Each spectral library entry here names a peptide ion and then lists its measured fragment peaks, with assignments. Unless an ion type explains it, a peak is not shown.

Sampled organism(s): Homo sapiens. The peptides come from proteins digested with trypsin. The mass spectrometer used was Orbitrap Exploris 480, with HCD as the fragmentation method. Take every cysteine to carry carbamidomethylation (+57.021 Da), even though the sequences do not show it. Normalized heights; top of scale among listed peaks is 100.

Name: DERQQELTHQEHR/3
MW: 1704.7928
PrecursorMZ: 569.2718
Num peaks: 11
175.119 43 y1
312.178 47 y2
329.151 29 b5++
353.672 40 y5++
441.219 35 y3
530.929 100 y12+++
563.267 64 p-H2O+++
706.338 70 y5
786.336 55 b6
807.387 47 y6
1000.467 41 b8
Reliability: 0.99

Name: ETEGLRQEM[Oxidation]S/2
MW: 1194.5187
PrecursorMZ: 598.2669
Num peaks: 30
187.072 27 internal EG
189.087 19 y2-CH4SO
203.103 55 a2
213.087 100 b2-H2O
231.097 47 b2
235.075 17 y2-H2O
253.086 52 y2
342.130 29 b3-H2O
399.151 60 b4-H2O
414.210 11 internal RQE
463.223 11 b8-H2O++
512.236 14 b5-H2O
561.245 24 internal RQEM[Oxidation]
566.268 31 p-CH4SO++
602.289 16 y5-CH4SO
648.276 14 y5-H2O
666.288 62 y5
668.335 48 b6-H2O
772.394 36 y7-CH4SO
779.372 24 y6
796.397 28 b7-H2O
836.395 68 y7
901.436 20 y8-CH4SO
925.438 82 b8-H2O
943.449 35 b8
947.424 17 y8-H2O
965.434 61 y8
1026.481 12 b9-CH4SO
1027.489 15 b9-CH4SO isotope
1072.478 12 b9-H2O
Reliability: 0.99